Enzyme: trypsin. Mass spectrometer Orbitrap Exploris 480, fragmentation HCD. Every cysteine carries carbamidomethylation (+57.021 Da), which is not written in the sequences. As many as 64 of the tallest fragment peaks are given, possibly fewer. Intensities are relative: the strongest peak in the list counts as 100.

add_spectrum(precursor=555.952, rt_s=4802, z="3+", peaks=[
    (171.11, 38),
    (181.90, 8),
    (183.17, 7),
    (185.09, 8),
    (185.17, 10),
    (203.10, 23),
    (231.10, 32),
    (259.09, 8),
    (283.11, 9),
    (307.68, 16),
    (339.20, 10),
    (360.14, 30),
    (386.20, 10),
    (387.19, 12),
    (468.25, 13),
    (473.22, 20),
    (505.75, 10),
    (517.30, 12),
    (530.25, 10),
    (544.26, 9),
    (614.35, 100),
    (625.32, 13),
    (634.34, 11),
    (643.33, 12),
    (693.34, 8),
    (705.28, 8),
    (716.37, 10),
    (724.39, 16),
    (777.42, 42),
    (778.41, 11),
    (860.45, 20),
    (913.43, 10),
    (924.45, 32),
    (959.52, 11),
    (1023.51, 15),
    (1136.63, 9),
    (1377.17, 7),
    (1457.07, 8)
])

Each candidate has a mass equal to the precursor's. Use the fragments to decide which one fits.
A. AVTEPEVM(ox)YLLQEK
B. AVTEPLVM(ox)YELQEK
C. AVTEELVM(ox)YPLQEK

Which one? C, AVTEELVM(ox)YPLQEK.

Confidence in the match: 0.99
Marked peaks:
171.11,b2+
203.10,int(TE-CO)
231.10,int(TE)
259.09,int(EE)
307.68,y5++
339.20,int(PLQ)
360.14,int(TEE)
386.20,y3-H2O+
387.19,y3-NH3+
468.25,int(PLQE)
473.22,int(TEEL)
517.30,y4+
530.25,b5+
614.35,y5+
625.32,b6-H2O+
643.33,b6+
724.39,b7-H2O+
777.42,y6+
860.45,y7-CH4SO+
924.45,y7+
959.52,y8-CH4SO+
1023.51,y8+